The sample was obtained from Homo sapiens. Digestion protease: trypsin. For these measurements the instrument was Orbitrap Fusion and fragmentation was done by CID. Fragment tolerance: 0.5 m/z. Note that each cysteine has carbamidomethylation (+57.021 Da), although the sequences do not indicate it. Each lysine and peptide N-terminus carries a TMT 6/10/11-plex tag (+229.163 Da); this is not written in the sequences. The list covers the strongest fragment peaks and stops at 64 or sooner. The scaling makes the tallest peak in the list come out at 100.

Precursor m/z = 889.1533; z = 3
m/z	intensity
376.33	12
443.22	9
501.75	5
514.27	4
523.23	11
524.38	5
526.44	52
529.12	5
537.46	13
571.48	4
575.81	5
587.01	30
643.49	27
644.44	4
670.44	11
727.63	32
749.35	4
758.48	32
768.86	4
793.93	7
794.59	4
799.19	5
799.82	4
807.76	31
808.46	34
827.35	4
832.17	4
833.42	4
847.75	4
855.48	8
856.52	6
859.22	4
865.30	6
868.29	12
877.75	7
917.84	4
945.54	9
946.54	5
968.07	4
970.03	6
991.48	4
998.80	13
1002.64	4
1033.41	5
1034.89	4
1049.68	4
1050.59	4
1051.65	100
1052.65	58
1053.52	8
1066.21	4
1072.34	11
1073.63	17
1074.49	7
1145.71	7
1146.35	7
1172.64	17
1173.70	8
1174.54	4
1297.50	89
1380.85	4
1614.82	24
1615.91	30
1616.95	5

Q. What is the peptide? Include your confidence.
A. LSCQNLGAVLDDVPVQGFFK (prob. 99%)

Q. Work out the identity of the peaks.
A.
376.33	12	y(1)
443.22	9	?
501.75	5	?
514.27	4	?
523.23	11	y(2)
524.38	5	y(2) iso1
526.44	52	y(7)(2+)
529.12	5	?
537.46	13	b(8)(2+)
571.48	4	?
575.81	5	?
587.01	30	b(9)(2+)
643.49	27	b(10)(2+)
644.44	4	?
670.44	11	y(3)
727.63	32	y(4)
749.35	4	?
758.48	32	b(12)(2+)
768.86	4	?
793.93	7	?
794.59	4	?
799.19	5	?
799.82	4	?
807.76	31	b(13)(2+)
808.46	34	?
827.35	4	?
832.17	4	?
833.42	4	?
847.75	4	?
855.48	8	y(5)
856.52	6	?
859.22	4	?
865.30	6	?
868.29	12	?
877.75	7	?
917.84	4	y(15)(2+)
945.54	9	b(6)
946.54	5	b(6) iso1
968.07	4	?
970.03	6	b(16)(2+)
991.48	4	?
998.80	13	b(17)(2+)
1002.64	4	b(7)
1033.41	5	?
1034.89	4	?
1049.68	4	?
1050.59	4	?
1051.65	100	y(7)
1052.65	58	y(7) iso1
1053.52	8	?
1066.21	4	?
1072.34	11	b(18)(2+)
1073.63	17	b(8)
1074.49	7	b(8) iso1
1145.71	7	b(19)(2+)
1146.35	7	?
1172.64	17	b(9)
1173.70	8	b(9) iso1
1174.54	4	?
1297.50	89	?
1380.85	4	y(10)
1614.82	24	b(13)
1615.91	30	b(13) iso1
1616.95	5	?

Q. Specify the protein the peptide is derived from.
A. Protein RRP5 homolog (PDCD11, Q14690), residues 359 to 378.

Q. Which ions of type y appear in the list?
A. y1, y2, y3, y4, y5, y7, y10 and y15.

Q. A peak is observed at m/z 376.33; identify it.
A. The ion y(1) accounts for m/z 376.33: the last residue (K), charge 1+.